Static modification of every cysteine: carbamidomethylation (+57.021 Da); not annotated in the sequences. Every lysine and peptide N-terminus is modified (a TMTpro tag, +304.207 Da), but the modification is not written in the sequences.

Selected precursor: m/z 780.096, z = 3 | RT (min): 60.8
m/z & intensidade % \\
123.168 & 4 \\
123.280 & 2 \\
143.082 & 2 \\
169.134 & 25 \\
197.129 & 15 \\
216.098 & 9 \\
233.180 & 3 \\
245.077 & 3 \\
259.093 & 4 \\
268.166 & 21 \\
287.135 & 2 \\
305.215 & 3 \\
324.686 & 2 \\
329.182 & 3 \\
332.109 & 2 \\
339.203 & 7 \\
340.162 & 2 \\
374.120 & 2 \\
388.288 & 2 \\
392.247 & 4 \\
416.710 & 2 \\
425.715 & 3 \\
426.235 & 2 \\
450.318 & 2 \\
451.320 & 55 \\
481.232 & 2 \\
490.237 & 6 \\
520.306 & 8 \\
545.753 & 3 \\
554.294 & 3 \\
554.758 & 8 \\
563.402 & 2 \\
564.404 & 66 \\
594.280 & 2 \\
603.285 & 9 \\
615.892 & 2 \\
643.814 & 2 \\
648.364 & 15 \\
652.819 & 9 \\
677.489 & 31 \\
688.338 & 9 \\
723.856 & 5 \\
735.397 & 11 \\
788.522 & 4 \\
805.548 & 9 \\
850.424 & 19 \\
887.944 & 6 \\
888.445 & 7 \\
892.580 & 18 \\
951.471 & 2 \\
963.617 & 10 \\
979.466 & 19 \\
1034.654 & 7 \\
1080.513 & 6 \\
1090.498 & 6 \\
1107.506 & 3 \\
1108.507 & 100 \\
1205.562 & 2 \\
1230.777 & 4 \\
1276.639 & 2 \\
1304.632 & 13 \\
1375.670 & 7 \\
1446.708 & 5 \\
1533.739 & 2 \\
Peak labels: 451.320 is y1, 564.404 is y2, 677.489 is y3, 805.548 is y4, 892.580 is y5, 963.617 is y6, 1034.654 is y7, 1230.777 is y9, 615.892 is y9(2+), 392.247 is b1, 520.306 is b2, 648.364 is b3, 735.397 is b4, 850.424 is b5, 979.466 is b6, 1108.507 is b7, 1205.562 is b8, 1304.632 is b9, 1375.670 is b10, 1446.708 is b11, 1533.739 is b12, 788.522 is y4-NH3, 1090.498 is b7-H2O, 951.471 is a6, 1080.513 is a7, 1276.639 is a9, 143.082 is AA internal, 169.134 is PV-CO internal, 197.129 is PV internal, 216.098 is QS internal, 245.077 is DE internal, 259.093 is EE internal, 268.166 is PVA internal, 287.135 is ASQ internal, 329.182 is SQL internal, 332.109 is SDE internal, 339.203 is PVAA internal, 374.120 is DEE internal, 426.235 is PVAAS internal, 554.294 is PVAASQ internal, 305.215 is intact tag
Hits:
#1 SQQSDEEPVAASQLLK | confident, 99%
PTMs: only the fixed ones
Matched intensity: 85%
From protein: E3 ubiquitin-protein ligase UBR4 (Ubr4, A2AN08)
Position in protein: 3108-3123
Taxon: Mus musculus
Stretches of unproven order: none

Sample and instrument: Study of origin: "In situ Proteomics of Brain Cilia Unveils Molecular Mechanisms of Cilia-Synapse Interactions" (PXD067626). Material from Mus musculus was analysed. Experimental condition: extract: streptavidin-enriched biotinylated proteins; fraction: fraction 4. Digest: trypsin. The spectra were recorded with HCD fragmentation.